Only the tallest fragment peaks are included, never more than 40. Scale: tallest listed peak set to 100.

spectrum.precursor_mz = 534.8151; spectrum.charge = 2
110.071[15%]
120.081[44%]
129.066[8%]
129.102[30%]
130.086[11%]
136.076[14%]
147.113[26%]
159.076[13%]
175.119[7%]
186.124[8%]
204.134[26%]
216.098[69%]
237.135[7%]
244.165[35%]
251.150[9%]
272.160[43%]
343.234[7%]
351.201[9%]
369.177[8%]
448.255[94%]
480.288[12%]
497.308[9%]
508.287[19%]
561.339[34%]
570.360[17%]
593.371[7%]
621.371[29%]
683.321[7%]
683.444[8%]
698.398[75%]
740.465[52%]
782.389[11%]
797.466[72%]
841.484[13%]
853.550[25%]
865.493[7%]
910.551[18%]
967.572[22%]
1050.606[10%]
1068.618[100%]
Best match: TGIVHLPFGK (prob. 99%)
PTMs: none; Monoisotopic mass: 1067.6128 Da; Backbone bonds with an ion: 9 of 9; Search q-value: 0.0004; Neutral mass: 1067.616 Da; Residues whose order the peaks leave open: none
Explained peaks: 147.113 = y1, 204.134 = y2, 351.201 = y3, 448.255 = y4, 561.339 = y5, 698.398 = y6, 797.466 = y7, 910.551 = y8, 967.572 = y9, 159.076 = b2, 272.160 = b3, 508.287 = b5, 621.371 = b6, 865.493 = b8, 129.102 = y1-H2O, 130.086 = y1-NH3, 186.124 = y2-H2O, 244.165 = a3, 1068.618 = parent, 237.135 = VH internal, 251.150 = HL internal, 110.071 = Imm-H, 120.081 = Imm-F

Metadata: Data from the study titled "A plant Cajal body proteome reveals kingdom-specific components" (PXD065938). Organism(s): Nicotiana benthamiana. The sample: material: leaf nuclear fractions and isolated Cajal bodies; extract: fluorescence-activated sorted nuclei and particles, crosslink reversed; method: label-free, Orbitrap Exploris 480, top20 HCD; pooled peak list. The peptides come from proteins digested with trypsin. Fragment m/z values are singly charged equivalents where a charge could be assigned, and as recorded otherwise.